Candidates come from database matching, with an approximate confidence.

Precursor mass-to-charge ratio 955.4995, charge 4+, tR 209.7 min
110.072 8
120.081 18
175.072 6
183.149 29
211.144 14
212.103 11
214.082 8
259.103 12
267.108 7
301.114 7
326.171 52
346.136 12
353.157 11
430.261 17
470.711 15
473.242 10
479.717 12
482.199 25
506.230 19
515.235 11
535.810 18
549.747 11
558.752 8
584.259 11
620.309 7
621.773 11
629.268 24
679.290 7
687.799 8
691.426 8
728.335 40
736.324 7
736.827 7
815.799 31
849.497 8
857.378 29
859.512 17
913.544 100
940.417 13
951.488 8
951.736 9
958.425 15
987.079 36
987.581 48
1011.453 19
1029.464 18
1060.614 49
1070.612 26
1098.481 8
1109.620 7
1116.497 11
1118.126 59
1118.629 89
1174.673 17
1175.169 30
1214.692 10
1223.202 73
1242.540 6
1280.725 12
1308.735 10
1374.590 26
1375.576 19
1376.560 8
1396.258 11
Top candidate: NTHEFVETASSGNPLDFFPILRYLPNPALQRFK
ID confidence: 99%
Other candidates: none close
Calculated monoisotopic mass: 3817.9580 Da
Share of listed intensity explained: 92%
Cleavages seen: 18 of 32
Neutral mass: 3817.969 Da
Order not shown by the fragments: N1-H3, G12-N13, P19-L24, P25-N26, P27-A28, L29-K33
Fragment matches:
* 110.072 = imm(H)
* 120.081 = imm(F)
* 175.072 = int SS
* 183.149 = int PL-CO
* 211.144 = int PL
* 212.103 = int NP
* 259.103 = int SGN
* 267.108 = int HE
* 326.171 = int PLD
* 346.136 = int SSGN
* 353.157 = b3
* 430.261 = y7^2
* 470.711 = b8-H2O^2
* 473.242 = int PLDF
* 479.717 = b8^2
* 482.199 = b4
* 506.230 = b9-H2O^2
* 515.235 = b9^2
* 535.810 = y9^2
* 549.747 = b10-H2O^2
* 558.752 = b10^2
* 620.309 = int PLDFF
* 621.773 = b12-H2O^2
* 629.268 = b5
* 679.290 = b13-NH3^2
* 687.799 = b13^2
* 691.426 = y5
* 728.335 = b6
* 736.324 = b14^2
* 736.827 = b14^2 13C
* 815.799 = y20^3
* 857.378 = b7
* 859.512 = y7
* 913.544 = y15^2
* 940.417 = b8-H2O
* 958.425 = b8
* 987.079 = y16^2
* 987.581 = y16^2 13C
* 1011.453 = b9-H2O
* 1029.464 = b9
* 1060.614 = y17^2
* 1070.612 = y9
* 1098.481 = b10-H2O
* 1109.620 = y18-NH3^2
* 1116.497 = b10
* 1118.126 = y18^2
* 1118.629 = y18^2 13C
* 1174.673 = y19^2
* 1175.169 = y19^2 13C
* 1214.692 = y20-NH3^2
* 1223.202 = y20^2
* 1242.540 = b12-H2O
* 1308.735 = y22^2
* 1374.590 = b13

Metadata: The sample analysed here came from Homo sapiens. Enzyme used for proteolysis: trypsin. The method of fragmentation was HCD.